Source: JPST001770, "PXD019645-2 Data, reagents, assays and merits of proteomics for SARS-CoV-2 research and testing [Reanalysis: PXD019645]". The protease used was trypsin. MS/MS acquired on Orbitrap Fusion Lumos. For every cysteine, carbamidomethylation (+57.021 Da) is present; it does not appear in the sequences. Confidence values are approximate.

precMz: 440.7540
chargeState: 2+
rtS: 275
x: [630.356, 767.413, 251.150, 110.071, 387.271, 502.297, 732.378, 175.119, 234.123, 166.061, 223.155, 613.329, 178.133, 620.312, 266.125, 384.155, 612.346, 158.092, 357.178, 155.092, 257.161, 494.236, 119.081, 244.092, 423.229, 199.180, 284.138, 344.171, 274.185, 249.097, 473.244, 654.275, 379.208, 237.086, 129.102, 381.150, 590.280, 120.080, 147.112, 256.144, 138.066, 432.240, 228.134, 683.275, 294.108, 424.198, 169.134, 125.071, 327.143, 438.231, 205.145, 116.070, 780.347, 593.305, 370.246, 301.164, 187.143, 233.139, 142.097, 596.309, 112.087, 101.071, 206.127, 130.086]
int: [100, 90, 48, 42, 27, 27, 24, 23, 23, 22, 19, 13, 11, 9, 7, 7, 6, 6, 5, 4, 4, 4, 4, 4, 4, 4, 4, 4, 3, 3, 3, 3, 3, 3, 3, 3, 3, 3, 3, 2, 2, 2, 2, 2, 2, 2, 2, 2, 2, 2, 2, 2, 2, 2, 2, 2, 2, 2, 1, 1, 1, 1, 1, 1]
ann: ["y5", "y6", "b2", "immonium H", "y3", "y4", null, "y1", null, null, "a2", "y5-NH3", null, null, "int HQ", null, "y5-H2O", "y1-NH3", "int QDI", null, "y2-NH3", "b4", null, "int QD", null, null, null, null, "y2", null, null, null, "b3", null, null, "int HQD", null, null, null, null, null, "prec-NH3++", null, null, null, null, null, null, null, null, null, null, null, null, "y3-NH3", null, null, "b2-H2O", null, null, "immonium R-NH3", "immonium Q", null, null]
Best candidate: LHQDIVR 0.99
Mods: none; Monoisotopic mass: 879.4926 Da; Bond coverage: 6 of 6; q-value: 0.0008